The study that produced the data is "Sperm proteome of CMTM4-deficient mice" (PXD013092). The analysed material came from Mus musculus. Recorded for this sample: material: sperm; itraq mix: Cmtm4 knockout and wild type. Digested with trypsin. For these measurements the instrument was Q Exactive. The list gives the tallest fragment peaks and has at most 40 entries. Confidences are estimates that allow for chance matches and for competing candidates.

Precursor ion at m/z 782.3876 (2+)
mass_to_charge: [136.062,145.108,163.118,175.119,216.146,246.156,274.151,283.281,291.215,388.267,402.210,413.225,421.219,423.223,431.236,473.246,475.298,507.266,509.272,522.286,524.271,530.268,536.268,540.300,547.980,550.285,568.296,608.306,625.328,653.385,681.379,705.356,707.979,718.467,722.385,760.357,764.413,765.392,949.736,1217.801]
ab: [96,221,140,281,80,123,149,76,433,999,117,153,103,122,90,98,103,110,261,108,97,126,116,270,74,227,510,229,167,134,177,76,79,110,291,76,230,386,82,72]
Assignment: (itraq4)-AEGAGTEEEGTPK(itraq4)
Probability: 0.99
Molecular formula: C59[13C]6H106N16[15N]2O26 | Monoisotopic mass: 1562.7668 Da | Error: -3.9 ppm | Matched intensity: 29% | Bonds covered: 7 of 12 | Organism: Mus musculus | Neutral mass: 1562.761 Da | Residues whose order the peaks leave open: E2-G3, T6-E7, E8-T11
Explained peaks:
whole tag 145.108
b1+ 216.146
y1+ 291.215
y2+ 388.267
b3+ 402.210
b4+ 473.246
b5+ 530.268
b7+ 760.357